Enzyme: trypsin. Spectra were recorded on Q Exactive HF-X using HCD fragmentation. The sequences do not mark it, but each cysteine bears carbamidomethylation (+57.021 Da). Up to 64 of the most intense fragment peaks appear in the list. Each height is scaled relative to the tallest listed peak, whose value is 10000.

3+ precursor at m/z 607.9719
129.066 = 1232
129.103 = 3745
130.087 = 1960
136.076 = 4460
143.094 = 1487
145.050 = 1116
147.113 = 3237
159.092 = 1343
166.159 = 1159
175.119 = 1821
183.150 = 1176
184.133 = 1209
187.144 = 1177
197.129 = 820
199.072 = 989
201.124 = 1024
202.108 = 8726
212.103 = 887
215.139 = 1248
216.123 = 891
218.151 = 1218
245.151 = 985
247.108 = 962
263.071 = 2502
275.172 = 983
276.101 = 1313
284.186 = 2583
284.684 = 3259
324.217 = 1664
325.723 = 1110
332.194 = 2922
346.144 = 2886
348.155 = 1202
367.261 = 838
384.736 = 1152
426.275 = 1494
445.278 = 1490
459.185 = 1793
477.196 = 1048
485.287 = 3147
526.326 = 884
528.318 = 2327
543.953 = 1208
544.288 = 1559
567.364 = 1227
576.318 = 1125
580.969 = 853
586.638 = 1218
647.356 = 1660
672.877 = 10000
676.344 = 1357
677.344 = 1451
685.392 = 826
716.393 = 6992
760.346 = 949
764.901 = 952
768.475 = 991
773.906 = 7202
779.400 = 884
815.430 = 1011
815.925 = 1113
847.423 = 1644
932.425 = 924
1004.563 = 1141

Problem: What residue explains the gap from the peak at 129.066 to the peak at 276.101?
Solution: The distance between the peaks is 147.035, which fits the residue mass of methionine (M) with oxidation, 147.035.

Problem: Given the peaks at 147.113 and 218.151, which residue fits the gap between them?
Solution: The spacing comes out at 71.038. That corresponds to alanine (A), residue mass 71.037.

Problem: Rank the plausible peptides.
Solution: GAM[+15.9949]DSPSRPFLAMIGGAK (99%)

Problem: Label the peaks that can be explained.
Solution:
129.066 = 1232 [b2]
129.103 = 3745 [y1-H2O]
130.087 = 1960 [y1-NH3]
136.076 = 4460 [none]
143.094 = 1487 [none]
145.050 = 1116 [none]
147.113 = 3237 [y1]
159.092 = 1343 [none]
166.159 = 1159 [none]
175.119 = 1821 [none]
183.150 = 1176 [none]
184.133 = 1209 [none]
187.144 = 1177 [none]
197.129 = 820 [none]
199.072 = 989 [none]
201.124 = 1024 [y2-NH3]
202.108 = 8726 [none]
212.103 = 887 [b3-CH4SO]
215.139 = 1248 [none]
216.123 = 891 [none]
218.151 = 1218 [y2]
245.151 = 985 [none]
247.108 = 962 [none]
263.071 = 2502 [none]
275.172 = 983 [y3]
276.101 = 1313 [b3]
284.186 = 2583 [none]
284.684 = 3259 [none]
324.217 = 1664 [none]
325.723 = 1110 [none]
332.194 = 2922 [y4]
346.144 = 2886 [none]
348.155 = 1202 [none]
367.261 = 838 [none]
384.736 = 1152 [none]
426.275 = 1494 [none]
445.278 = 1490 [y5]
459.185 = 1793 [none]
477.196 = 1048 [none]
485.287 = 3147 [none]
526.326 = 884 [none]
528.318 = 2327 [none]
543.953 = 1208 [none]
544.288 = 1559 [none]
567.364 = 1227 [none]
576.318 = 1125 [y6]
580.969 = 853 [none]
586.638 = 1218 [precursor-CH4SO^3]
647.356 = 1660 [y7]
672.877 = 10000 [y13^2]
676.344 = 1357 [none]
677.344 = 1451 [none]
685.392 = 826 [none]
716.393 = 6992 [y14^2]
760.346 = 949 [none]
764.901 = 952 [y15-H2O^2]
768.475 = 991 [none]
773.906 = 7202 [y15^2]
779.400 = 884 [none]
815.430 = 1011 [y16-CH4SO^2]
815.925 = 1113 [y16-CH4SO^2 13C]
847.423 = 1644 [y16^2]
932.425 = 924 [none]
1004.563 = 1141 [y10]

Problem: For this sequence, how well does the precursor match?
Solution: Using the theoretical m/z of 607.9711, one obtains an error of +1.4 ppm.

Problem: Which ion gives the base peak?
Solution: The peak at m/z 672.877 comes from y13^2, that is, the last 13 residues (PSRPFLAMIGGAK), charge 2+.

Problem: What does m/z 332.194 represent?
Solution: Ion y4 is the peak at m/z 332.194: the last 4 residues (GGAK), charge 1+.

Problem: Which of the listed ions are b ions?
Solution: b2 and b3.